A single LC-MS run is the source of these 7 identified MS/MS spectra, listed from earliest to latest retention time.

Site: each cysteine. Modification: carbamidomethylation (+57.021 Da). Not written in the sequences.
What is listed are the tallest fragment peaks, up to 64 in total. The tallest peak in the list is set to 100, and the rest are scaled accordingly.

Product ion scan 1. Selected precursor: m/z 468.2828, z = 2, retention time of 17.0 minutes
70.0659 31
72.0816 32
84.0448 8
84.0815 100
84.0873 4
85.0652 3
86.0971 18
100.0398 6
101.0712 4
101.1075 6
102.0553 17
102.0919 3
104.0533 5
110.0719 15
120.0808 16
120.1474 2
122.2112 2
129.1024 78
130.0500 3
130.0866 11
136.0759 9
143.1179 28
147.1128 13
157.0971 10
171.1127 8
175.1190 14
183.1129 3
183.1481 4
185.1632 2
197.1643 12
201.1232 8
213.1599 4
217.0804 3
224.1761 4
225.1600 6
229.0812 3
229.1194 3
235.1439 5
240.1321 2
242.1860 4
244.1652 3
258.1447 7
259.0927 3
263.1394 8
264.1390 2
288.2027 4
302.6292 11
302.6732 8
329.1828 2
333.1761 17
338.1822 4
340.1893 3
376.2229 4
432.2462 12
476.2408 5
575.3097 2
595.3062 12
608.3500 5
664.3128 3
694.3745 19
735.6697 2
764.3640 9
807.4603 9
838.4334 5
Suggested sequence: KLVYVGEK
Assignment confidence: firm, 99%
Explained intensity: 58%
Cleavages seen: 6 of 7
Order not fixed by the main ion series: G6-E7
Annotation:
mz,ion
147.1128,y1
333.1761,y3
432.2462,y4
595.3062,y5
694.3745,y6
807.4603,y7
242.1860,b2
129.1024,y1-H2O
130.0866,y1-NH3
258.1447,y2-H2O
224.1761,b2-H2O
225.1600,b2-NH3
101.1075,a1
376.2229,internal LVY
72.0816,V immonium
84.0448,E-H2O immonium
84.0815,K-NH3 immonium
86.0971,L/I immonium
102.0553,E immonium
136.0759,Y immonium

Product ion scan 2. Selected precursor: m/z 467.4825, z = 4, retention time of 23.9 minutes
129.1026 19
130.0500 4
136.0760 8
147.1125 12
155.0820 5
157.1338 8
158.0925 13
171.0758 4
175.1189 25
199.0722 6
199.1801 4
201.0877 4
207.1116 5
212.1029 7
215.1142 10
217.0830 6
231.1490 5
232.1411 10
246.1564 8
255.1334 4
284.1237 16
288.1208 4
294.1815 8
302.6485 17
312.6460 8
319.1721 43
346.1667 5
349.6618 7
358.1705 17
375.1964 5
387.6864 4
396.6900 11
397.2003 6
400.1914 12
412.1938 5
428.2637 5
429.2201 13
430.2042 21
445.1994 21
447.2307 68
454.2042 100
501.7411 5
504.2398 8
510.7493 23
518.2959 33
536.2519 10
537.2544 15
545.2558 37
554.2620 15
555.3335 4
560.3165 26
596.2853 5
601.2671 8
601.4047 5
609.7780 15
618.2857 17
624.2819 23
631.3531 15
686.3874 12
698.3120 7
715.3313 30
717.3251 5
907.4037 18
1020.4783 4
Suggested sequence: RQDHSPADLSEALQSGR
Assignment confidence: firm, 99%
Explained intensity: 66%
Cleavages seen: 13 of 16
Order not fixed by the main ion series: R1-D3, P6-A7
Annotation:
mz,ion
175.1189,y1
232.1411,y2
319.1721,y3
447.2307,y4
560.3165,y5
631.3531,y6
400.1914,b3
537.2544,b4
624.2819,b5
312.6460,b5++
396.6900,b7++
907.4037,b8
454.2042,b8++
1020.4783,b9
510.7493,b9++
554.2620,b10++
158.0925,y1-NH3
215.1142,y2-NH3
429.2201,y4-H2O
430.2042,y4-NH3
387.6864,b7-H2O++
445.1994,b8-H2O++
501.7411,b9-H2O++
545.2558,b10-H2O++
609.7780,b11-H2O++
596.2853,a5
199.0722,internal SE-H2O
201.0877,internal EA
217.0830,internal SE
284.1237,internal PAD
288.1208,internal SEA

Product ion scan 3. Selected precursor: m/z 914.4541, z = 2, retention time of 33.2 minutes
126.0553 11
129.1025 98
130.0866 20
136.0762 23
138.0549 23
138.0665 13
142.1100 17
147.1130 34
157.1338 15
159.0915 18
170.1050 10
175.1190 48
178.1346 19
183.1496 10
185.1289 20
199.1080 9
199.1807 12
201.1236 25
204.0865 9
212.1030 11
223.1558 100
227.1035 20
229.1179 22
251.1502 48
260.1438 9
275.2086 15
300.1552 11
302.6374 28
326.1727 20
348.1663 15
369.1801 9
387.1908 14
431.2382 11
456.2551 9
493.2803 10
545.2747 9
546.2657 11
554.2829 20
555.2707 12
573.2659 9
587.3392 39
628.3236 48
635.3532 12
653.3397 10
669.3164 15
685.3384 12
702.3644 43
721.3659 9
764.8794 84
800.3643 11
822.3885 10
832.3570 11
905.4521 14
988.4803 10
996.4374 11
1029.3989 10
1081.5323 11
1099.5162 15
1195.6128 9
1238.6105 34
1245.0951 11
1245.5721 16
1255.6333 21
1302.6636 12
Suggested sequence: IADSWPEVLDDANARR
Assignment confidence: good, 90%
Explained intensity: 39%
Cleavages seen: 7 of 15
Source protein: L-threonine 3-dehydrogenase, mitochondrial (EmuJ_000511900, A0A068Y017)
Organism: Echinococcus multilocularis
Order not fixed by the main ion series: I1-A2, P6-D10, A12-R15
Annotation:
mz,ion
175.1190,y1
587.3392,y5
702.3644,y6
1255.6333,y11
628.3236,y11++
721.3659,y12++
764.8794,y13++
822.3885,y14++
185.1289,b2
300.1552,b3
387.1908,b4
573.2659,b5
685.3384,y6-NH3
800.3643,y7-NH3
1238.6105,y11-NH3
369.1801,b4-H2O
157.1338,a2
545.2747,a5
905.4521,parent-H2O++
326.1727,internal PEV
554.2829,internal PEVLD
159.0915,W immonium

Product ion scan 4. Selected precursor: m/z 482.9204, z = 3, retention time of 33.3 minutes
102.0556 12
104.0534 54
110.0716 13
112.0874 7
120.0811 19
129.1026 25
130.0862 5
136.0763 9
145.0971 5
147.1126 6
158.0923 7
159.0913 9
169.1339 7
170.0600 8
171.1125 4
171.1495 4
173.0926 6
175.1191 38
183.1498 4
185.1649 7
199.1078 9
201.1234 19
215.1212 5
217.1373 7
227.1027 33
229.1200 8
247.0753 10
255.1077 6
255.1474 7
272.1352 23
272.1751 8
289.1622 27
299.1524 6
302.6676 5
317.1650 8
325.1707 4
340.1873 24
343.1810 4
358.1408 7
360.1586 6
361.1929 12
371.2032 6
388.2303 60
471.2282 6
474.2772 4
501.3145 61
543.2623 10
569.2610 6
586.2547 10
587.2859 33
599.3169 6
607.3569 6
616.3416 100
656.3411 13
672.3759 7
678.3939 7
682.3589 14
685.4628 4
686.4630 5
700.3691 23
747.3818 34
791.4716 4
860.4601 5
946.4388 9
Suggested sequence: KTMPELMDLVNR
Assignment confidence: firm, 99%
Explained intensity: 73%
Cleavages seen: 8 of 11
Source protein: alpha-L-fucosidase (A0A068Y6A2)
Organism: Echinococcus multilocularis
Order not fixed by the main ion series: K1-M3, P4-E5
Annotation:
mz,ion
175.1191,y1
289.1622,y2
388.2303,y3
501.3145,y4
616.3416,y5
747.3818,y6
860.4601,y7
361.1929,b3
587.2859,b5
700.3691,b6
946.4388,b8
158.0923,y1-NH3
272.1352,y2-NH3
371.2032,y3-NH3
599.3169,y5-NH3
343.1810,b3-H2O
682.3589,b6-H2O
672.3759,a6
199.1078,internal PE-CO
201.1234,internal DL-CO
227.1027,internal PE
229.1200,internal DL
247.0753,internal MD
340.1873,internal PEL
358.1408,internal MPE
360.1586,internal LMD
471.2282,internal MPEL
586.2547,internal PELMD
102.0556,E immonium
104.0534,M immonium
112.0874,R-NH3 immonium

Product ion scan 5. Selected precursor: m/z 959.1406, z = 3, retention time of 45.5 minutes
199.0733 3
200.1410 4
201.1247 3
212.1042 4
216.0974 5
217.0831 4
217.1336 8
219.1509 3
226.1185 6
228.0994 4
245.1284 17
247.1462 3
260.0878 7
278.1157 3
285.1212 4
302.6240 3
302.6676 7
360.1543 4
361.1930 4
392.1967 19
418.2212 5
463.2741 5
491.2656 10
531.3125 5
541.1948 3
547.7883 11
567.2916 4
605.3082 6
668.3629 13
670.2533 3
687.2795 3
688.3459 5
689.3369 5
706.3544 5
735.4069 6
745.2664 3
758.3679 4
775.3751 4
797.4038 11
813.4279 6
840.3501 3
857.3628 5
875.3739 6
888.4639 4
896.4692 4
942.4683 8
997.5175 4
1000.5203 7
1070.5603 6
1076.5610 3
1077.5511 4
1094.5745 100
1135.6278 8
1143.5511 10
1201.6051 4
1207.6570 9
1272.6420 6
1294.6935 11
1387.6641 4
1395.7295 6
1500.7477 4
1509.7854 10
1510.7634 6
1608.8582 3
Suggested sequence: LAYNKPNMDTQVLDAMKEFVTQYR
Assignment confidence: good, 90%
Explained intensity: 12%
Cleavages seen: 9 of 23
Source protein: Glycolipid transfer protein (EmuJ_000827550, A0A068YE97)
Organism: Echinococcus multilocularis
Order not fixed by the main ion series: L1-K5, P6-V12, F19-V20, T21-R24
Annotation:
mz,ion
567.2916,y4
813.4279,y6
942.4683,y7
1070.5603,y8
1201.6051,y9
1272.6420,y10
1387.6641,y11
1500.7477,y12
1143.5511,y19++
688.3459,b12++
Apparently also in the isolation window: STGNSEEGIPFFVNTSIPTVEHLGWR (3+, m/z 958.81): b4 360.1543, y3 418.2212, y5 668.3629, y6 797.4038, b9 875.3739, y7 896.4692, y8 997.5175, y9 1094.5745, y10 1207.6570, y11 1294.6935, y13 1509.7854, y14 1608.8582

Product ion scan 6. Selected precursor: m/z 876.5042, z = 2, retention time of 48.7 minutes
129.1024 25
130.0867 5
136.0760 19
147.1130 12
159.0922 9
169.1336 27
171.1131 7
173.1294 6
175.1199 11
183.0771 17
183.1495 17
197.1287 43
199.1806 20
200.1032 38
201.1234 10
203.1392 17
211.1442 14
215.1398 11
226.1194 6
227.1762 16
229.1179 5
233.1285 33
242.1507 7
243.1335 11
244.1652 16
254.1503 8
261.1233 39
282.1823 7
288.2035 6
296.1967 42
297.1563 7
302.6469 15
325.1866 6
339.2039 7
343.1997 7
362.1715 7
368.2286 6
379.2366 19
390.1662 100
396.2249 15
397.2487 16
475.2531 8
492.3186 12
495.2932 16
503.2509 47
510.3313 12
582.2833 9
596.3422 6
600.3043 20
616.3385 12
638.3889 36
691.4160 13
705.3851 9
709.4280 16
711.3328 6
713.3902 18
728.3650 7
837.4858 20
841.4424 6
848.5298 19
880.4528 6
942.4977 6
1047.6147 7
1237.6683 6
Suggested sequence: AQPVVTLQPLPYELIA
Assignment confidence: firm, 99%
Explained intensity: 20%
Cleavages seen: 9 of 15
Source protein: Large ribosomal subunit protein eL21 (A0A068Y5C7)
Organism: Echinococcus multilocularis
Order not fixed by the main ion series: A1-Q2, P9-L10, P11-L14, I15-A16
Annotation:
mz,ion
203.1392,y2
705.3851,y6
200.1032,b2
297.1563,b3
396.2249,b4
495.2932,b5
596.3422,b6
709.4280,b7
837.4858,b8
1047.6147,b10
183.0771,b2-NH3
691.4160,b7-H2O
368.2286,a4
136.0760,Y immonium

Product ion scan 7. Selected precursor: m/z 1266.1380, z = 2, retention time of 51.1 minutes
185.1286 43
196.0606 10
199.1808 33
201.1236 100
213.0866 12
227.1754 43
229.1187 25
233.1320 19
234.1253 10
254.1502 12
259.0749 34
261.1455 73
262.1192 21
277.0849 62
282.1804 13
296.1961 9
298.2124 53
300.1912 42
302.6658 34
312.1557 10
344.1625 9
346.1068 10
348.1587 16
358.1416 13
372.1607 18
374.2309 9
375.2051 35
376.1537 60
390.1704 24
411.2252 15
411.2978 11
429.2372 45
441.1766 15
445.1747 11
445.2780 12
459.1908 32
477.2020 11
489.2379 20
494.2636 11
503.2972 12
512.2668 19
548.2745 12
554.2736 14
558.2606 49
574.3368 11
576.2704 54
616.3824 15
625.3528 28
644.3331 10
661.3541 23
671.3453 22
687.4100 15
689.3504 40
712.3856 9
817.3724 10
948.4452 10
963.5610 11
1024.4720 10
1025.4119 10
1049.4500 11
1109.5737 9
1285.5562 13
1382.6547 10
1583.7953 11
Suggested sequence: SLVEM(ox)ISGDTSGDYKNFLLAILE
Assignment confidence: good, 90%
Explained intensity: 55%
Cleavages seen: 8 of 22
Source protein: Annexin (EmuJ_000243600, A0A087W1V1)
Organism: Echinococcus multilocularis
Order not fixed by the main ion series: S1-L2, S7-D9, T10-A20, L22-E23
Annotation:
mz,ion
261.1455,y2
374.2309,y3
201.1236,b2
300.1912,b3
429.2372,b4
576.2704,b5
689.3504,b6
948.4452,b9
661.3541,y11-NH3++
282.1804,b3-H2O
411.2252,b4-H2O
558.2606,b5-H2O
625.3528,b6-CH4SO
671.3453,b6-H2O
712.3856,b7-CH4SO
548.2745,a5
298.2124,internal LLA
348.1587,internal M(ox)IS
358.1416,internal VEM(ox)-H2O
372.1607,internal EM(ox)I-H2O
375.2051,internal NFL
376.1537,internal VEM(ox)
390.1704,internal EM(ox)I
411.2978,internal LLAI
477.2020,internal EM(ox)IS
489.2379,internal LVEM(ox)
503.2972,internal KNFL

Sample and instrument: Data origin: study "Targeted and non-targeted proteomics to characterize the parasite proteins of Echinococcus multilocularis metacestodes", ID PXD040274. Material from Echinococcus multilocularis was analysed. Conditions of this sample: material: metacestode vesicle tissue; method: nanoLC C18, Q Exactive, data-dependent label-free. Proteins were subjected to digestion with trypsin. Peptides were fragmented with HCD.